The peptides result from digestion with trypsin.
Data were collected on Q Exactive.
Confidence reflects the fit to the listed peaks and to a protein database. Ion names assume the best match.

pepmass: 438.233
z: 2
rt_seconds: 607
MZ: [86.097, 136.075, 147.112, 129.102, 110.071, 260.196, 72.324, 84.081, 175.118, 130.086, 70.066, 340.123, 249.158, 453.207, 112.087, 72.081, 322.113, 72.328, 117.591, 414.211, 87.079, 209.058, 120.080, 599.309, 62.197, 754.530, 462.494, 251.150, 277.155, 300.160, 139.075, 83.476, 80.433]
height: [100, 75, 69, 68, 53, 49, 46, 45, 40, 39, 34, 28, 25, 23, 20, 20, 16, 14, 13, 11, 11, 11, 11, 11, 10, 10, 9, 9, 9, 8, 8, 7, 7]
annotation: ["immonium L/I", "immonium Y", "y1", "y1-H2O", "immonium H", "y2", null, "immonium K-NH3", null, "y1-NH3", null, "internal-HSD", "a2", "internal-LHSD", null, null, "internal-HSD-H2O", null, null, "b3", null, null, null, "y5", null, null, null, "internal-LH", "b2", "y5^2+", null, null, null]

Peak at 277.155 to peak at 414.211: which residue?
The gap amounts to 137.056; the matching residue is histidine (H) at residue mass 137.059.

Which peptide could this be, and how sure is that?
YLHSDIK (prob. 0.98)

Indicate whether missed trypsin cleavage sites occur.
No, none.